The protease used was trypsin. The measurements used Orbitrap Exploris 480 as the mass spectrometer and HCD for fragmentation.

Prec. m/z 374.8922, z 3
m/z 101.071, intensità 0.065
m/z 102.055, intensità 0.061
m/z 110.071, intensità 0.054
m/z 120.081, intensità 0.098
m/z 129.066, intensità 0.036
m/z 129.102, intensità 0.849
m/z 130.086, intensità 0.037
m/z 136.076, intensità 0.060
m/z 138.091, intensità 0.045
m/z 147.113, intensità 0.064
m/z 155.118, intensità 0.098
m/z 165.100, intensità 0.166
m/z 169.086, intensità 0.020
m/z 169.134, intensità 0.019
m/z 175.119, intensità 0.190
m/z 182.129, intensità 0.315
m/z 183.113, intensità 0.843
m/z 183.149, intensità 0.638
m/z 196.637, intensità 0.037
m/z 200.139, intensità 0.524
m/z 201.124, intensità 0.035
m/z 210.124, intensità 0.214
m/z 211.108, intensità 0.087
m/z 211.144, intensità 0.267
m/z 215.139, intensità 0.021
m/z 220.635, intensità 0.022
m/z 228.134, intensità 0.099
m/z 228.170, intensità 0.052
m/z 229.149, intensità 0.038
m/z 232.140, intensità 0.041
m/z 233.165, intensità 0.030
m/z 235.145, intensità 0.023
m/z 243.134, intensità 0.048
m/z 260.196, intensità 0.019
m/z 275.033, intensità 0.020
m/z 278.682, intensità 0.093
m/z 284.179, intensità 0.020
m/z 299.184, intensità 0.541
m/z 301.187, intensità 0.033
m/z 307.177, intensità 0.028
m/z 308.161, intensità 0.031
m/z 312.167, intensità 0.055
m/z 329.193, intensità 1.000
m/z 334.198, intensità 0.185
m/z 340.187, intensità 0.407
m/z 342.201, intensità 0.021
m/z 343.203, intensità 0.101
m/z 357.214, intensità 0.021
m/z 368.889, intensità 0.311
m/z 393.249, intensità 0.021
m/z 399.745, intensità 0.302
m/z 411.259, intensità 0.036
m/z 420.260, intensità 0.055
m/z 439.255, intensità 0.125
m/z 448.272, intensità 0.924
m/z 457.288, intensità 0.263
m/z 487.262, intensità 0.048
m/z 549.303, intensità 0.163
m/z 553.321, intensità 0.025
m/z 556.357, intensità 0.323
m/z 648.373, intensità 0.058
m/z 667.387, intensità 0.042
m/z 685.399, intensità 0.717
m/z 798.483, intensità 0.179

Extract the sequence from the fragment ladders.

The neutral mass of the precursor (m/z 374.8922, 3+) is 1121.655 Da.

y series | from C-terminus | start H2O + H+ (19.018):
y1 175.119: +156.101 = R
y2 232.140: +57.021 = G
y3 329.193: +97.053 = P
y4 457.288: +128.095 = K
y5 556.357: +99.069 = V
y6 685.399: +129.042 = E
y7 798.483: +113.084 = L/I
Remainder from the last y ion to MH+: 324.18 = a gap of unknown composition

These steps get as far as <gap 324.18>LEVKPGR, leaving the gaps open. I and L are not distinguished.

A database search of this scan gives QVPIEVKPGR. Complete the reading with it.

324.18 = QVP (calculated 324.180)
Its calculated mass is 1121.656 Da, and the precursor gives 1121.655.

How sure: almost certain, 99%
Peaks accounted for: a1 at 101.071 | imm. E at 102.055 | y3++ at 165.100 | y1 at 175.119 | internal PI-CO at 183.149 | a2 at 200.139 | b2-H2O at 210.124 | b2-NH3 at 211.108 | internal PI at 211.144 | internal IE-CO at 215.139 | y4-NH3++ at 220.635 | b2 at 228.134 | internal VK at 228.170 | y4++ at 229.149 | y2 at 232.140 | internal IE at 243.134 | y5++ at 278.682 | y8+++ at 299.184 | b3-H2O at 307.177 | b3-NH3 at 308.161 | y3-NH3 at 312.167 | y3 at 329.193 | y6-H2O++ at 334.198 | internal PIE at 340.187 | internal IEV at 342.201 | y6++ at 343.203 | internal EVK at 357.214 | precursor-H2O+++ at 368.889 | y7++ at 399.745 | b4-H2O at 420.260 | internal VPIE at 439.255 | y8++ at 448.272 | y4 at 457.288 | b5-H2O at 549.303 | y5 at 556.357 | b6-H2O at 648.373 | y6-H2O at 667.387 | y6 at 685.399 | y7 at 798.483